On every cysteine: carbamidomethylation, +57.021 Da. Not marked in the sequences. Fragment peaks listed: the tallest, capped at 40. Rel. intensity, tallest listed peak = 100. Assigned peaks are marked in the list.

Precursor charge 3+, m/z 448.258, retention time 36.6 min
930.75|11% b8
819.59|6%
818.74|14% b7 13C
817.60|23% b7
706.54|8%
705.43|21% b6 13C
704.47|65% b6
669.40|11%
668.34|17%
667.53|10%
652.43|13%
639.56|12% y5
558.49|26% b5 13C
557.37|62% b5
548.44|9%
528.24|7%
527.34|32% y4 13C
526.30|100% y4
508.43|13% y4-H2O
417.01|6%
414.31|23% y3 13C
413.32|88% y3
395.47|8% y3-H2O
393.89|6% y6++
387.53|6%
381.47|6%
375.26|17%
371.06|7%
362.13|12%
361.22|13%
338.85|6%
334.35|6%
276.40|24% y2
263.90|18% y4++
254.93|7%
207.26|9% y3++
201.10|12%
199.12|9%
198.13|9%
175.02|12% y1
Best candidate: LRASEFILHTR - 99%
Monoisotopic mass: 1341.7517 Da; Cleavages seen: 6 of 10; Measured neutral mass: 1341.752 Da; Stretches of unproven order: L1-E5

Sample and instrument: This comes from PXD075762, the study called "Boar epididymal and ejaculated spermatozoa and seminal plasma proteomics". Origin (species): Sus scrofa domesticus. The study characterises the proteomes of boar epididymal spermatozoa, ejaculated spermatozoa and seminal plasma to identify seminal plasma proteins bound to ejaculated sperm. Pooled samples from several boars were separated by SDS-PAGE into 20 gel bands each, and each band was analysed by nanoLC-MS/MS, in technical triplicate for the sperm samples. Experimental condition: strain: Pietrain; material: epididymal spermatozoa; health: mature fertile; fraction: gel band 15; extract: SDS extraction, SDS-PAGE in-gel tryptic digest. The digesting enzyme was trypsin. Peptides were fragmented with CID and the spectra were recorded on LTQ Orbitrap Velos. Fragment tolerance: 0.5 m/z.